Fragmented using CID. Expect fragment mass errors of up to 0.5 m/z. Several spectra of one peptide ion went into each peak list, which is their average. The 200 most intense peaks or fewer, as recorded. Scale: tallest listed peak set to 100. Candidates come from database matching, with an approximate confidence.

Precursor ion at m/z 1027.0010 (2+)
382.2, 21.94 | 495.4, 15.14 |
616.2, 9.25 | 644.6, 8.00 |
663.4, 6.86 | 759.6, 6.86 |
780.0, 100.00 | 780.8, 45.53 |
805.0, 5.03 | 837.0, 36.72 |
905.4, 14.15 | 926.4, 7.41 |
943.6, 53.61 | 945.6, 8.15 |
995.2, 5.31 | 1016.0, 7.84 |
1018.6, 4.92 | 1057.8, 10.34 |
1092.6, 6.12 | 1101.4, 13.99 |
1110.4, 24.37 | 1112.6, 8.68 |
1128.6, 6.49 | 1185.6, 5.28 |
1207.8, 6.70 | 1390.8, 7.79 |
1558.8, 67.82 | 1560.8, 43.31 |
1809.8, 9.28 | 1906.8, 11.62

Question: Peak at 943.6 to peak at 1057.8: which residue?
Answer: Peak-to-peak difference 114.2; matches asparagine (N), residue mass 114.0.

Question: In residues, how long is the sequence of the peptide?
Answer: 19 residues.

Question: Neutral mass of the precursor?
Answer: 2051.987 Da = 2 × (m/z − 1.00728).

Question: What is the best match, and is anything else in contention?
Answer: AFYIPADM(+15.99)ANPSDADLVVK (very high)

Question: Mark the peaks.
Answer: 644.6 y6, 759.6 y7, 943.6 y9, 1057.8 y10, 1128.6 y11, 1390.8 y13, 1558.8 y15, 780.0 y15²⁺, 382.2 b3, 495.4 b4, 663.4 b6, 1110.4 b10, 1207.8 b11, 1906.8 b18, 926.4 y9-NH3, 1092.6 b10-H2O

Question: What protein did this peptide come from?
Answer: Hydroxysteroid 11-beta-dehydrogenase 1-like protein (hsd11b1l, Q6PUF3), residues 85 to 103.

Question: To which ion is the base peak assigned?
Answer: The peak at m/z 780.0 is y15²⁺: the last 15 residues (PADMANPSDADLVVK), charge 2+.

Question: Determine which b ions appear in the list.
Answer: b3, b4, b6, b10, b11 and b18.

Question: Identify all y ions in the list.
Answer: y6, y7, y9, y10, y11, y13 and y15.